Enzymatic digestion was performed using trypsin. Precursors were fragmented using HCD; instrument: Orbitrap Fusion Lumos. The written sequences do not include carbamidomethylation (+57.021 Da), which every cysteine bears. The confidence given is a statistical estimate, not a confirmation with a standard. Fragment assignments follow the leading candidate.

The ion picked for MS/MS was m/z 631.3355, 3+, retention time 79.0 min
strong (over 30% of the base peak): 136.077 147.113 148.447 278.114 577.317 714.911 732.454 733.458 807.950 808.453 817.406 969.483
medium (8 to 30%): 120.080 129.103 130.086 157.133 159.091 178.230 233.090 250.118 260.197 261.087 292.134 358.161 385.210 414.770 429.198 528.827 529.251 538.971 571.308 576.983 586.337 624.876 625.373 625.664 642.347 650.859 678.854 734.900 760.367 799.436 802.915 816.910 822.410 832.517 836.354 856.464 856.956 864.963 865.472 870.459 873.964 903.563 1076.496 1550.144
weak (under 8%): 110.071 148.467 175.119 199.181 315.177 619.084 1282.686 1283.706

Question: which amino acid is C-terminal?
That is lysine (K).

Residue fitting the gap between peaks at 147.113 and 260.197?
Gap 113.084: leucine or isoleucine (L/I), residue mass 113.084.

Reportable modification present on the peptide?
The answer is yes: deamidation on N6.

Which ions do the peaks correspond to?
y13^2+ 13C (808.453), y13^2+ (807.950), imm. Y (136.077), y12^2+ (714.911), b2 (278.114), y1 (147.113), b13^2+ 13C (817.406), y14^3+ 13C (577.317), y9^2+ (528.827), y11^2+ (650.859), prec-17^3+ (625.664), y1-18 (129.103), b13^2+ (816.910), int(EN(+0.98)L) (358.161), y14^2+ 13C (865.472), y14^3+ (576.983), y13^3+ (538.971), b12^2+ (760.367), y2 (260.197), imm. W (159.091), y1-17 (130.086), y14-17^2+ (856.464), y14^2+ (864.963), b2-17 (261.087), b6 (836.354), a2 (250.118), y10^2+ (586.337), y7^2+ (414.770), y13-17^2+ (799.436), y11-17^2+ (642.347), y11-17 (1283.706), y11-18 (1282.686)

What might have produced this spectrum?
1. YNWKEN(+0.98)LDRDIALLK: 99%